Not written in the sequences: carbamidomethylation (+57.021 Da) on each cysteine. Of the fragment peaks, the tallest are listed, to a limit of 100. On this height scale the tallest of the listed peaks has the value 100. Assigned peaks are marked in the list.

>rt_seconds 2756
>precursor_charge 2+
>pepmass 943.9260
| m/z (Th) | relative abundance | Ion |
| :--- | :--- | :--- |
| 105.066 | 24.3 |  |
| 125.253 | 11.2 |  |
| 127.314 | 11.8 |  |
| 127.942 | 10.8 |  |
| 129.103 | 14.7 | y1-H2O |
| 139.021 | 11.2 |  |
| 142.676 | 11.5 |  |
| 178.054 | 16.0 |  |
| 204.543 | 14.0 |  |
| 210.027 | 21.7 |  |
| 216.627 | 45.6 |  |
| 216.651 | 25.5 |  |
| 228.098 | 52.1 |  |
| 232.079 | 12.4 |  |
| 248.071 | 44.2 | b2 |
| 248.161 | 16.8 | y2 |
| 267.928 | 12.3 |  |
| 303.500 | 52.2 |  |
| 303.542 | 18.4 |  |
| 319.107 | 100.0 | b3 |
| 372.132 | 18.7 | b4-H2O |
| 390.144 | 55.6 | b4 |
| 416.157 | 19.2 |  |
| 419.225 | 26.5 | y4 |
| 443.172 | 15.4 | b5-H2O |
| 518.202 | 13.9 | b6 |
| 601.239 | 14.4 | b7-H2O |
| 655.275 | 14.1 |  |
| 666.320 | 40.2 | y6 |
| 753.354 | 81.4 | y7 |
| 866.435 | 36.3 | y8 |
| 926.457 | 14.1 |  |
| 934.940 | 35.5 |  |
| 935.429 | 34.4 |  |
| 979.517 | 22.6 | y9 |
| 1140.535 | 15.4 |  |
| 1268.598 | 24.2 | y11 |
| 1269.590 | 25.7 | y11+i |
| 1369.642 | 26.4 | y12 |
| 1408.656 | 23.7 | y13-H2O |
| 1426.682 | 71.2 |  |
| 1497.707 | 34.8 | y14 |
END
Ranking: {"SCAAAGTECLISGW[Trp->Kynurenin]GNTK": 0.90}
Modifications: oxidation to kynurenine on W14
Formula: C76H123N23O29S2
Monoisotopic mass: 1885.8298 Da
Mass error: +4.0 ppm
Cleavages seen: 11 of 17
From protein: Trypsin (P00761)
Location: 116-133

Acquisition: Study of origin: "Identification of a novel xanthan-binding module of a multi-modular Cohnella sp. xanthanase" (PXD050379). The sample derives from Cohnella sp. Culture supernatants in LDS buffer, short NuPAGE run, in-gel trypsin digestion; nanoLC C18 110 min gradient on Q Exactive HF-X, positive DDA HCD; MaxQuant LFQ. Sample conditions: strain: 56 VKM B-36720; genome: JAZDQE000000000; material: culture supernatant (secretome); extract: in-gel tryptic digest. Enzyme used for proteolysis: trypsin. Spectra were acquired by HCD fragmentation.